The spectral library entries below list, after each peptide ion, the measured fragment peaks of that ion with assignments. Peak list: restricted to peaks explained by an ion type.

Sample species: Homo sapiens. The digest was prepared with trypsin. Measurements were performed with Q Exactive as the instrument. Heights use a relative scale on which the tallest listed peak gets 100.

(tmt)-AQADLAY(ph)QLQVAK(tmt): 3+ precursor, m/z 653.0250
> 101.071	1 <immonium Q>
> 216.042	14 <immonium Y(ph)>
> 228.135	2 <QV internal>
> 242.150	3 <QL internal>
> 287.079	2 <AY(ph)-CO internal>
> 315.073	4 <AY(ph) internal>
> 372.095	12 <Y(ph)Q internal>
> 376.278	11 <y1+>
> 443.132	5 <AY(ph)Q internal>
> 447.314	50 <y2+>
> 546.382	39 <y3+>
> 615.330	20 <b4+>
> 657.415	14 <y4-NH3+>
> 674.440	44 <y4+>
> 728.417	34 <b5+>
> 799.453	100 <b6+>
> 1042.478	27 <b7+>
> 1170.538	52 <b8+>
Confidence: 0.99